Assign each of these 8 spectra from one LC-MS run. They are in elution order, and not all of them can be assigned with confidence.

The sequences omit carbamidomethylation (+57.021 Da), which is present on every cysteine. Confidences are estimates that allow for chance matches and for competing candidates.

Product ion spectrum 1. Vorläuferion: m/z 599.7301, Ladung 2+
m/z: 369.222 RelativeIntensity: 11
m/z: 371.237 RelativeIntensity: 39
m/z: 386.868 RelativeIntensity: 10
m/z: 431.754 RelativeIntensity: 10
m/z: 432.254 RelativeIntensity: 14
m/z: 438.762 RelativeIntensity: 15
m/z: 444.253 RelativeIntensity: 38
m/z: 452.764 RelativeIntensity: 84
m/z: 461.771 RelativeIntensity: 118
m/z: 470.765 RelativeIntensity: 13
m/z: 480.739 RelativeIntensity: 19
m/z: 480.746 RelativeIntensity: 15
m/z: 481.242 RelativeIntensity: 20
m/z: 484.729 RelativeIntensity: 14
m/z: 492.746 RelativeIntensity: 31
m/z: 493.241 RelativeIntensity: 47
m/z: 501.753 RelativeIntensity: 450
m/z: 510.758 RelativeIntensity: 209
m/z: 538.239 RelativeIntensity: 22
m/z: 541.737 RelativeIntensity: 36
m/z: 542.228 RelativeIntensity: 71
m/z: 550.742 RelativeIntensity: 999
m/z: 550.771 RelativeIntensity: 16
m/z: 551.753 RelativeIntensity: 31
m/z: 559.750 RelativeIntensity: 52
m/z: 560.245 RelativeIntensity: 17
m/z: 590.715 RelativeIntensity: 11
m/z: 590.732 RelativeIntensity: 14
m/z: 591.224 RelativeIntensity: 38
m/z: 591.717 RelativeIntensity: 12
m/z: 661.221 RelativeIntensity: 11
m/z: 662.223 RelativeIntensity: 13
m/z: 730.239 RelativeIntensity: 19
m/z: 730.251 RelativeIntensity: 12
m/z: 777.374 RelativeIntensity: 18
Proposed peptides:
1. S(ph)RT(ph)RS(ph)PVR - 55%
Marked peaks: 371.237 -> y3 | 538.239 -> y4 | 550.742 -> parent-H3PO4(2+) | 590.732 -> parent-H2O(2+) | 591.224 -> parent-NH3(2+) | 661.221 -> b4 | 730.239 -> b5-H3PO4 | 777.374 -> y6-H3PO4

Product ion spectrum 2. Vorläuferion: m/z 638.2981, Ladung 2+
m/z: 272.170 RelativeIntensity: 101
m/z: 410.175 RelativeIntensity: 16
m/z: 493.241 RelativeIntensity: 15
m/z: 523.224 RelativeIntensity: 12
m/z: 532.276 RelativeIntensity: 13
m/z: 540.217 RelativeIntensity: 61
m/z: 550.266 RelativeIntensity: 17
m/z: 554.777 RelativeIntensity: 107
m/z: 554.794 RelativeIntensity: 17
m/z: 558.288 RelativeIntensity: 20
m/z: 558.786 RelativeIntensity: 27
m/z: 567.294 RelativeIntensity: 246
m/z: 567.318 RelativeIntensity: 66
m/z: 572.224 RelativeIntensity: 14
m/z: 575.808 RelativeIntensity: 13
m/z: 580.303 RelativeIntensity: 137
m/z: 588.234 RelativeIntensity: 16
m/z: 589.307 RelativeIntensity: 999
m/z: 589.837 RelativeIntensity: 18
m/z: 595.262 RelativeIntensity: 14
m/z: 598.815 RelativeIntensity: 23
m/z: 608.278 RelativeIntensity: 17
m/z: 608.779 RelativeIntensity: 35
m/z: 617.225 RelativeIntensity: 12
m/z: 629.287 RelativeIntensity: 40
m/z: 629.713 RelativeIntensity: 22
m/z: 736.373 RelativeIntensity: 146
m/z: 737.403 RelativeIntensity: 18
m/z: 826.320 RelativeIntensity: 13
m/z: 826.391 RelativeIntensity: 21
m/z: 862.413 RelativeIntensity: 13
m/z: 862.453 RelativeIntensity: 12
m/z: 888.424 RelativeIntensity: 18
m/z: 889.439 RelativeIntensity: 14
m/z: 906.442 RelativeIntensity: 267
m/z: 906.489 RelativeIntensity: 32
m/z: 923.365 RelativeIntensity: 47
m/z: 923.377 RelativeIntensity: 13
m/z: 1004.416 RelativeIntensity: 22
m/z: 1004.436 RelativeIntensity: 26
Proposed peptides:
1. PVRPGGGDTS(ph)PR - 40%
Marked peaks: 272.170 -> y2 | 540.217 -> y4 | 589.307 -> parent-H3PO4(2+) | 629.287 -> parent-H2O(2+) | 736.373 -> b8 | 826.320 -> y8 | 906.442 -> b10-H3PO4 | 923.365 -> y9 | 1004.416 -> b10

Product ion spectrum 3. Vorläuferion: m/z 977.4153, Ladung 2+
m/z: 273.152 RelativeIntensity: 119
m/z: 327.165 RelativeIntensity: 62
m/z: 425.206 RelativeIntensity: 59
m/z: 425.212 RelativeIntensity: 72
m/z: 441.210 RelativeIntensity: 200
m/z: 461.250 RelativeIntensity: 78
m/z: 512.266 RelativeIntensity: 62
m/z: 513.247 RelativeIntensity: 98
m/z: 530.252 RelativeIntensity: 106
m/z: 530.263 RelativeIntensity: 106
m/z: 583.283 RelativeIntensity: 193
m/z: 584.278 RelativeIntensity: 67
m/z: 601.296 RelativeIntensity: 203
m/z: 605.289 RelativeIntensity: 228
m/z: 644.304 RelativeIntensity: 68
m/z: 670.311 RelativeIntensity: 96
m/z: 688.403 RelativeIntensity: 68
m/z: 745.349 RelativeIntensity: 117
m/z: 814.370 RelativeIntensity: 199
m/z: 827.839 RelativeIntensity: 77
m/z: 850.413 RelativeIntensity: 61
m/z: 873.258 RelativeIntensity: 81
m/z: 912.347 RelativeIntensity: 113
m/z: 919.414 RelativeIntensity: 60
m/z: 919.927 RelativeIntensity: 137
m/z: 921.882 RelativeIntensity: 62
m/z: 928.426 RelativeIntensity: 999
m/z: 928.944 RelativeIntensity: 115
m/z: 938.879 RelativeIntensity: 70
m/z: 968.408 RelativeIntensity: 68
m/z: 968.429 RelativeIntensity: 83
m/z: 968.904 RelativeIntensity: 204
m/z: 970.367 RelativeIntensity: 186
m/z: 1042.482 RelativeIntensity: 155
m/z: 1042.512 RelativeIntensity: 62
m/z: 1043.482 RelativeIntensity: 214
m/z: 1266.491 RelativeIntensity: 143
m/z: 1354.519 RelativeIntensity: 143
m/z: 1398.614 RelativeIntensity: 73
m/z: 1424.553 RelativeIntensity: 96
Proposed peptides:
1. SAAAASAASGS(ph)PGPGEGSAGGEK - 90%
Calculated mass: 1952.8113 Da
Precursor mass error: +2.4 ppm
Bonds covered: 6 of 22
Specificity: one end was not made by the enzyme
Marked peaks: 441.210 -> b6-H2O | 530.252 -> b7 | 583.283 -> b8-H2O | 601.296 -> b8 | 605.289 -> y7 | 670.311 -> b9-H2O | 745.349 -> b10 | 814.370 -> b11-H3PO4 | 912.347 -> b11 | 928.426 -> parent-H3PO4(2+) | 968.408 -> parent-H2O(2+) | 968.429 -> b13-H3PO4 | 968.904 -> parent-NH3(2+) | 1042.482 -> y12 | 1266.491 -> y14 | 1424.553 -> y16

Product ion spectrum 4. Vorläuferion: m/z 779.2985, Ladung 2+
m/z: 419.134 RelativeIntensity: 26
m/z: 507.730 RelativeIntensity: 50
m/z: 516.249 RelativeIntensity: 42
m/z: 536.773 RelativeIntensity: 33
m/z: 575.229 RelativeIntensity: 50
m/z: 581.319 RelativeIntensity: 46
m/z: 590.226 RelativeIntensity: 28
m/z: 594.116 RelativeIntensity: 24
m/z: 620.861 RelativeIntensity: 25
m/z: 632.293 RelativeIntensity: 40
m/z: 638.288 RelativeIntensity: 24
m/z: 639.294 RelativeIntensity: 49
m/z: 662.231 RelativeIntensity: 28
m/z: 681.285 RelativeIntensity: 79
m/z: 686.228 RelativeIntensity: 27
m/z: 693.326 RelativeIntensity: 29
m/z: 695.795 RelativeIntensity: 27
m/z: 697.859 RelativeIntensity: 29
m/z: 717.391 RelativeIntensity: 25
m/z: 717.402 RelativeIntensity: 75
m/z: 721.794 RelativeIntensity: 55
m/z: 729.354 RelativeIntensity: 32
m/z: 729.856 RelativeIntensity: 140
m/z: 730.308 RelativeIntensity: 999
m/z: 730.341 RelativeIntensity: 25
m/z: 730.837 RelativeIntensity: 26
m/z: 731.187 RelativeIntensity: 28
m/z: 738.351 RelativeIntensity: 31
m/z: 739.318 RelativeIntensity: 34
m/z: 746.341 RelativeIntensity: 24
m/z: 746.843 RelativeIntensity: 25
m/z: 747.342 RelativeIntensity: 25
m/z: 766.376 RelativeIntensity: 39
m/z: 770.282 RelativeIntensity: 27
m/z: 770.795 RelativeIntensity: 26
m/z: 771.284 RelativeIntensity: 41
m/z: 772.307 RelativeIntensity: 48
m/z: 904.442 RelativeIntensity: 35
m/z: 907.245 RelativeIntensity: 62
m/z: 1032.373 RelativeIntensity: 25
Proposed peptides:
1. S(ph)DEDQHDAYLER - 45%
Marked peaks: 507.730 -> y8-NH3(2+) | 516.249 -> y8(2+) | 638.288 -> y10(2+) | 695.795 -> y11(2+) | 730.308 -> parent-H3PO4(2+) | 766.376 -> y6 | 770.282 -> parent-H2O(2+) | 770.795 -> parent-NH3(2+) | 907.245 -> b7

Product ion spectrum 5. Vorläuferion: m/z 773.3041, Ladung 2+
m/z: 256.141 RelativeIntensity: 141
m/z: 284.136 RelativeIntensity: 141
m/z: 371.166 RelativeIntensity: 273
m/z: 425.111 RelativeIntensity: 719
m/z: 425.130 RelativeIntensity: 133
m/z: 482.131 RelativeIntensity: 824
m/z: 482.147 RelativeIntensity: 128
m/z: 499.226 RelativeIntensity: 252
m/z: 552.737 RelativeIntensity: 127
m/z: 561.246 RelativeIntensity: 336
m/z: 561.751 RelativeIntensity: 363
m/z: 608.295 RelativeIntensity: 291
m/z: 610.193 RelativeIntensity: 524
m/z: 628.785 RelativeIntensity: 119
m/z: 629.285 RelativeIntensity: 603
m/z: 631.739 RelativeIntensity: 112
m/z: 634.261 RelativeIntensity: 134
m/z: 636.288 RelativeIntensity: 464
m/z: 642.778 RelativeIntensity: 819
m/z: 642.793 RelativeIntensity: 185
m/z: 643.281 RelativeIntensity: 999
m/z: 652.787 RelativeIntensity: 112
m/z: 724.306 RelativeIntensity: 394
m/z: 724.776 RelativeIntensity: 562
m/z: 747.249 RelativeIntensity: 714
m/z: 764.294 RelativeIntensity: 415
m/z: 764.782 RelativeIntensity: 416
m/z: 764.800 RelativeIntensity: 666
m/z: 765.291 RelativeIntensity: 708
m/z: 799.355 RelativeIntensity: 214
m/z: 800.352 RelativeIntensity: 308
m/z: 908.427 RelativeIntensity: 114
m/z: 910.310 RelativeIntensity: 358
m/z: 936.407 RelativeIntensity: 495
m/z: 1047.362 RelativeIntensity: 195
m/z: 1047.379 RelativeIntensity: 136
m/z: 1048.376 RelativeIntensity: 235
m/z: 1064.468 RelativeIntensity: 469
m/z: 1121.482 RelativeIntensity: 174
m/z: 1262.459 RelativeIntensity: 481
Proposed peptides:
1. PWSQHYHQGYY(ph) - 95%
2. PWSQHYHQGY(ph)Y - 5%
Too few site-determining ions to place the modification firmly.
Calculated mass: 1544.5874 Da
Precursor mass error: +4.0 ppm
Bonds covered: 10 of 10
Marked peaks under the best match: 256.141 -> a2 | 284.136 -> b2 | 371.166 -> b3 | 425.111 -> y2 | 482.131 -> y3 | 499.226 -> b4 | 552.737 -> b9-NH3(2+) | 561.246 -> b9(2+) | 561.751 -> b9(2+) isotope | 608.295 -> a5 | 610.193 -> y4 | 631.739 -> y9(2+) | 634.261 -> b10-NH3(2+) | 636.288 -> b5 | 642.778 -> b10(2+) | 643.281 -> b10(2+) isotope | 724.306 -> parent-H3PO4(2+) | 724.776 -> y10(2+) | 747.249 -> y5 | 764.294 -> parent-H2O(2+) | 764.782 -> parent-NH3(2+) | 764.800 -> parent-H2O(2+) isotope | 799.355 -> b6 | 910.310 -> y6 | 936.407 -> b7 | 1047.379 -> y7 | 1064.468 -> b8 | 1121.482 -> b9 | 1262.459 -> y9

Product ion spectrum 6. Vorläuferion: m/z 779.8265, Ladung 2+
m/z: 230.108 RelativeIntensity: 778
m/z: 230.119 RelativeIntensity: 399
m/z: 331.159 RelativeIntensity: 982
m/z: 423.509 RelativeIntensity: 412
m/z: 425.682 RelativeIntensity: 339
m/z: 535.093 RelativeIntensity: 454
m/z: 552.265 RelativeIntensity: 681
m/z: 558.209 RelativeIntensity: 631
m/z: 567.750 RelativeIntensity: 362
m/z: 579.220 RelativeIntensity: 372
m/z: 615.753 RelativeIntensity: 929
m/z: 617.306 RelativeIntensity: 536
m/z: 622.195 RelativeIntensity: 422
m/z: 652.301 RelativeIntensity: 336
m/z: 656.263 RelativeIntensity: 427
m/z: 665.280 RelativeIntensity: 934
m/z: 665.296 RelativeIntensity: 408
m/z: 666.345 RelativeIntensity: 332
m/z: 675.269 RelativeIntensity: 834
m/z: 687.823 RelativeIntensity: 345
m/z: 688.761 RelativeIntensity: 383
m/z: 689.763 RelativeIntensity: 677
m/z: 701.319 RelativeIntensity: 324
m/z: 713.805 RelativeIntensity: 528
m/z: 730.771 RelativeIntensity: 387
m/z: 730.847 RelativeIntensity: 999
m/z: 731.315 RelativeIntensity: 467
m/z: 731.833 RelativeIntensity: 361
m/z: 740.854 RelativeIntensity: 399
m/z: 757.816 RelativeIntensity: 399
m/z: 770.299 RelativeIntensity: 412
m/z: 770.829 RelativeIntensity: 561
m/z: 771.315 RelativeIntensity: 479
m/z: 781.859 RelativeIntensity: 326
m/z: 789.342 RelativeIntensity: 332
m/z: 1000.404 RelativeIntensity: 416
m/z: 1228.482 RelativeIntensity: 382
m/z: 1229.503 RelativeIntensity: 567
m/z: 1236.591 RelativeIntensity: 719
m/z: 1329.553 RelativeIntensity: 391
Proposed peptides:
1. SHTS(ph)EGAHLDITPN - 60%
2. SHT(ph)SEGAHLDITPN - 25%
3. S(ph)HTSEGAHLDITPN - 10%
Too few site-determining ions to place the modification firmly.
Marked peaks under the best match: 331.159 -> y3 | 558.209 -> b10(2+) | 622.195 -> b5 | 656.263 -> b12-H2O(2+) | 665.280 -> b12(2+) | 713.805 -> b13(2+) | 730.847 -> parent-H3PO4(2+) | 770.829 -> parent-H2O(2+) | 771.315 -> parent-NH3(2+) | 789.342 -> b8-H3PO4 | 1000.404 -> b9 | 1228.482 -> b11 | 1236.591 -> y12-H3PO4 | 1329.553 -> b12

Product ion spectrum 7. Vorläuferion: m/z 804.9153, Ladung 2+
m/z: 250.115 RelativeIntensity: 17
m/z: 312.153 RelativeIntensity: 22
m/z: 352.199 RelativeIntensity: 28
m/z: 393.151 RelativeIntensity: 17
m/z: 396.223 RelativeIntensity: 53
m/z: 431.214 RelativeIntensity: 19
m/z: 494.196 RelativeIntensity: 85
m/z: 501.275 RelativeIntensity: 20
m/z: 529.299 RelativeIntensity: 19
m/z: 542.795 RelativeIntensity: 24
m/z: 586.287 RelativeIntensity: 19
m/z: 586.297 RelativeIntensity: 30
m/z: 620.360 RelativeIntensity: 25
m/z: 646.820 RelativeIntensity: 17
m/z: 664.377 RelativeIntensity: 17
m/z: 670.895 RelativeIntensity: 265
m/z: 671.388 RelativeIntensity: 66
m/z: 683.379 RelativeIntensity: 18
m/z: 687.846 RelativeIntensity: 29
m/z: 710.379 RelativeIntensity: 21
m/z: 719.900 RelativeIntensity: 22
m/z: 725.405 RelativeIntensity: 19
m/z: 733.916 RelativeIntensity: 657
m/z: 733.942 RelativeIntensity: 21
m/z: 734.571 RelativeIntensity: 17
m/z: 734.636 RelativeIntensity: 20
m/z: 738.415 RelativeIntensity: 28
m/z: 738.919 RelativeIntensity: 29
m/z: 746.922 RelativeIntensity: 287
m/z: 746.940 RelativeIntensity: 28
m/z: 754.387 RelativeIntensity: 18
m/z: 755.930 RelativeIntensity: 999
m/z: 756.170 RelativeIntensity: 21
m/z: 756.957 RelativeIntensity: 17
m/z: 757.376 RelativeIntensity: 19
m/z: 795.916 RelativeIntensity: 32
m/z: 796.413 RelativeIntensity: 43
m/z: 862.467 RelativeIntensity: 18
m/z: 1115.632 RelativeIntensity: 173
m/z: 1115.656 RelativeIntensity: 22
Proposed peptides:
1. TS(ph)PKPAVVETVTTAK - 25%
Marked peaks: 393.151 -> int S(ph)PK | 396.223 -> b4-H3PO4 | 431.214 -> int ETVT | 494.196 -> b4 | 501.275 -> y10-NH3(2+) | 586.287 -> b11-H2O(2+) | 620.360 -> y6 | 670.895 -> y13(2+) | 754.387 -> y14(2+) | 755.930 -> parent-H3PO4(2+) | 795.916 -> parent-H2O(2+) | 796.413 -> parent-NH3(2+) | 1115.632 -> y11

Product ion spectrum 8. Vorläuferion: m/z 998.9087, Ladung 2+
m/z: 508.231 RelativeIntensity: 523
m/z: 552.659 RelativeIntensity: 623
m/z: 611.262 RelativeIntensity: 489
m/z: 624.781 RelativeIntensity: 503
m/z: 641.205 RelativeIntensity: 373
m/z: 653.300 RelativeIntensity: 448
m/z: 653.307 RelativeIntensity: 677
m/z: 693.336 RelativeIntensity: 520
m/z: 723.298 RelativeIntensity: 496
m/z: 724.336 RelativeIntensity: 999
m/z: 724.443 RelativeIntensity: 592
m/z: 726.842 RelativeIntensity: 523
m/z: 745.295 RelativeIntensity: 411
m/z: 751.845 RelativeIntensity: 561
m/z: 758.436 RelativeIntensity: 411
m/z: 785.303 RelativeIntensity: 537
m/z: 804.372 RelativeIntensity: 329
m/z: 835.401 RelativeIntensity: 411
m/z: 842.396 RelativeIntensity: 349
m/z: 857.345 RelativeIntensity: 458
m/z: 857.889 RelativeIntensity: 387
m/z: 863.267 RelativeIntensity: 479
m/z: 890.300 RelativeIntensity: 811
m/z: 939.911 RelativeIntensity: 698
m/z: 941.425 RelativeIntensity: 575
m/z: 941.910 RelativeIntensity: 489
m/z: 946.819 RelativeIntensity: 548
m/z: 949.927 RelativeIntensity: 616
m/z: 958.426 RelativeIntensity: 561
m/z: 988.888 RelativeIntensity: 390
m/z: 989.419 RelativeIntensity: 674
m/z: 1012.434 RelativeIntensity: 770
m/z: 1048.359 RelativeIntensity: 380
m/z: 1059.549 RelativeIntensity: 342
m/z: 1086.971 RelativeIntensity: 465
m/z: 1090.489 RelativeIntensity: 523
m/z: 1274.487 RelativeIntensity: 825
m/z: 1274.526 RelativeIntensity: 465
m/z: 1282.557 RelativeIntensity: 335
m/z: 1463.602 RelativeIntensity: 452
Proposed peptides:
1. QSHAASAAPQASS(ph)PPDYTM - 45%
2. QSHAASAAPQAS(ph)SPPDYTM - 15%
Too few site-determining ions to place the modification firmly.
Marked peaks under the best match: 653.300 -> b7 | 723.298 -> y6 | 724.336 -> b8 | 804.372 -> b9-NH3 | 890.300 -> y7 | 949.927 -> parent-H3PO4(2+) | 1048.359 -> y9 | 1090.489 -> b12-NH3 | 1274.526 -> b13

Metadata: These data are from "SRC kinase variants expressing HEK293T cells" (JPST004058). The sample derives from Homo sapiens. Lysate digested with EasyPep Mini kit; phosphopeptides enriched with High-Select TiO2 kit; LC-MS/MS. Sample conditions: strain: HEK293T; material: cell lysate; extract: TiO2 phosphopeptide enrichment. Proteins were digested with trypsin.